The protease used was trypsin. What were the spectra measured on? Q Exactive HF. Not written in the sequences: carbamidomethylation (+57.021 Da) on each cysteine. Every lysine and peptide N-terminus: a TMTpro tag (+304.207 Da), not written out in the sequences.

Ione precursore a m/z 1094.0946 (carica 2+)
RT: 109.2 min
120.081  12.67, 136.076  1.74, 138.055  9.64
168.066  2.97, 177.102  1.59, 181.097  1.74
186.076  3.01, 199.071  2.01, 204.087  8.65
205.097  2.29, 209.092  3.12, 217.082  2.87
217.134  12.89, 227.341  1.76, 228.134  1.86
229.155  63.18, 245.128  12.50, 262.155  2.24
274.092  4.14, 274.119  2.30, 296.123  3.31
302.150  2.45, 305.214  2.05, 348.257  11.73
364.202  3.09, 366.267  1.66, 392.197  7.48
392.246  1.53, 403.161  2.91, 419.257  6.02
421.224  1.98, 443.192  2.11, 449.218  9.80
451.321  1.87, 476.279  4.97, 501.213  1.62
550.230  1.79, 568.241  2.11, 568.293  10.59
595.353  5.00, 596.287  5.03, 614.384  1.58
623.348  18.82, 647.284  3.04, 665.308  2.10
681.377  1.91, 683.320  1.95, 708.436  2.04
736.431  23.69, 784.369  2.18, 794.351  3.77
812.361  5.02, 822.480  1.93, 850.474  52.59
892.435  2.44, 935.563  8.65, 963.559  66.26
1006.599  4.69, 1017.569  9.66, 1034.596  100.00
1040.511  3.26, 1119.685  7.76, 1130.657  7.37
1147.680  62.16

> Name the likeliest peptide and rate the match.
NGFLNLALPFFGFSEPL
Chance of being right: 99%

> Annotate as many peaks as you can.
229.16 → y2
1040.51 → y9
419.26 → b1
476.28 → b2
623.35 → b3
736.43 → b4
850.47 → b5
963.56 → b6
1034.60 → b7
1147.68 → b8
1017.57 → b7-NH3
1130.66 → b8-NH3
595.35 → a3
708.44 → a4
822.48 → a5
935.56 → a6
1006.60 → a7
1119.69 → a8
177.10 → int. GF-CO
199.07 → int. SE-H2O
205.10 → int. GF
217.08 → int. SE
217.13 → int. PF-CO
228.13 → int. LN
245.13 → int. PF
392.20 → int. PFF
449.22 → int. PFFG
596.29 → int. PFFGF
683.32 → int. PFFGFS
120.08 → imm. F
305.21 → intact tag